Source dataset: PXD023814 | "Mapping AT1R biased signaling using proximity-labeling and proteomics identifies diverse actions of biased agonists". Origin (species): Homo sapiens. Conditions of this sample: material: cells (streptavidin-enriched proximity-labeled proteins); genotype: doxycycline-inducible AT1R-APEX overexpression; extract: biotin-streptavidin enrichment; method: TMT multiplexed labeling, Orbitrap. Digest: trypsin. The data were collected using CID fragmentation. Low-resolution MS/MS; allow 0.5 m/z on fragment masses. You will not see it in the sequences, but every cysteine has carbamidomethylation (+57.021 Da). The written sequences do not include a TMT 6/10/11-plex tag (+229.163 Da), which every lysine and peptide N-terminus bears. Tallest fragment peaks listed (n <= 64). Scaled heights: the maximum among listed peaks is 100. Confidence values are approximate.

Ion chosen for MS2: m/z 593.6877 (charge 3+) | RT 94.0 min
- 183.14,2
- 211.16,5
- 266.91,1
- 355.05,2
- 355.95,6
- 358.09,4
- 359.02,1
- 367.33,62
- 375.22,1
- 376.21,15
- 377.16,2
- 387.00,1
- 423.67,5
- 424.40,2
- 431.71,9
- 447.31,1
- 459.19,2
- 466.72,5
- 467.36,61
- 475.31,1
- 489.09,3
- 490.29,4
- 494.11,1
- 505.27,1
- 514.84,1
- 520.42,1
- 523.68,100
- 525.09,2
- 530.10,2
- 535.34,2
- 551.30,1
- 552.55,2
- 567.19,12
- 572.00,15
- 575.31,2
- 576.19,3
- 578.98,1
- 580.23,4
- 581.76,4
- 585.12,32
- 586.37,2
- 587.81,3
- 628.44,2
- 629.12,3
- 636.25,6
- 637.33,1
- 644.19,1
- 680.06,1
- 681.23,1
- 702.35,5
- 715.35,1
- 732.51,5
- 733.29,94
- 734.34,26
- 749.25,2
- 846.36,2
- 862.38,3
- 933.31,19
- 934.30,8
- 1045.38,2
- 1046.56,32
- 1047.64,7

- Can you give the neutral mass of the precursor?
  The neutral mass is 1778.041 Da, from (m/z − 1.00728) × 3.

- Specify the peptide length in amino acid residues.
  9 residues in total.

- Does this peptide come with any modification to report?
  Yes: oxidation on M1.

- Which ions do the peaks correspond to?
  y1 +K 376.21; y3^2+ +LK 423.67; y5 +EA 1046.56; y6^2+ +L 580.23; b4 733.29; b5 +E 862.38; b5^2+ 431.71; b6 +A 933.31; b6^2+ 467.36; y6-17^2+ 572.00; b4^2+ or y2^2+ 367.33; b7^2+ or y5^2+ 523.68; b4 isotope 734.34; b6 isotope 934.30; y5 isotope 1047.64

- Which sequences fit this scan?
  M(+15.99)DQLEALKK - 90%

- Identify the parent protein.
  Vacuolar protein sorting-associated protein VTA1 homolog (VTA1, Q9NP79), residues 64 to 72.

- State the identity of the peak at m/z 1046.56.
  At m/z 1046.56: y5, corresponding to the last 5 residues (EALKK), charge 1+.

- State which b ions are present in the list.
  b4, b5 and b6.

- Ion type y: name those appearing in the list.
  y1, y3, y5 and y6.